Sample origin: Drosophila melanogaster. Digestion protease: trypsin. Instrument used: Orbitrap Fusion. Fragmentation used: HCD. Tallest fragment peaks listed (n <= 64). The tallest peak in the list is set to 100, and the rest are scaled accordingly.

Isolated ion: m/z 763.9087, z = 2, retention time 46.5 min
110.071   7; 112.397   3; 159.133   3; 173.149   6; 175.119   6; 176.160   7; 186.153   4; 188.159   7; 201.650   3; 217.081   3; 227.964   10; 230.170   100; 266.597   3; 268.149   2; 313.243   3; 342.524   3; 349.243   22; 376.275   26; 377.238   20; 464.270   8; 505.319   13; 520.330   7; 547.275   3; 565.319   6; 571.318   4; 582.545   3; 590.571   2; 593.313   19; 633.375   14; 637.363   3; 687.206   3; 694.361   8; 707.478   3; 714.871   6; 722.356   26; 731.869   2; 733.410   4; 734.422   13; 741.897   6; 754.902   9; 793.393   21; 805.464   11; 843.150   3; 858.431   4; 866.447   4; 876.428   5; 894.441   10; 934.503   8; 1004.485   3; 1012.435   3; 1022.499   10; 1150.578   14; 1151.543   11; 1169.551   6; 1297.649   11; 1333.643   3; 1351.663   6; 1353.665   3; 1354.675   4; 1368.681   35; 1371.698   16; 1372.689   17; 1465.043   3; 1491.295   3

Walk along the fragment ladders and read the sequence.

Taking the precursor at m/z 763.9087 with its charge of 2+, we get a neutral mass of 1525.803 Da.

From the C-terminus, the y series, with water plus one proton (19.018) as its origin:
y1 376.275: +357.257 = K(+229.16)
y2 505.319: +129.044 = E
y3 633.375: +128.056 = Q
y4 734.422: +101.047 = T
y5 805.464: +71.042 = A
y6 934.503: +129.039 = E
y8 1150.578: +216.075 = possibly D + T, or E + S
Remainder from the last y ion to MH+: 376.23 = F with the terminal +229.16

Here is the b series, read from the N-terminus and starting from a proton (1.007):
b1 377.238: +376.231 = F with the terminal +229.16
b2 464.270: +87.032 = S
b3 593.313: +129.043 = E
b4 722.356: +129.043 = E
b5 793.393: +71.037 = A
b6 894.441: +101.048 = T
b7 1022.499: +128.058 = Q
b8 1151.543: +129.044 = E
Beyond the last b ion, up to the whole peptide (MH+, less water): 357.26 = K(+229.16)

Answer: the peptide is (tmt)-FSEEATQEK(tmt), with calculated mass 1525.803 Da.

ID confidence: very strong
Identified fragments: 217.081: internal SE; 230.170: intact tag; 349.243: a(1); 376.275: y(1); 377.238: b(1); 464.270: b(2); 505.319: y(2); 565.319: a(3); 593.313: b(3); 633.375: y(3); 694.361: a(4); 722.356: b(4); 734.422: y(4); 754.902: p-18^2; 793.393: b(5); 805.464: y(5); 866.447: a(6); 876.428: b(6)-18; 894.441: b(6); 934.503: y(6); 1004.485: b(7)-18; 1022.499: b(7); 1150.578: y(8); 1151.543: b(8)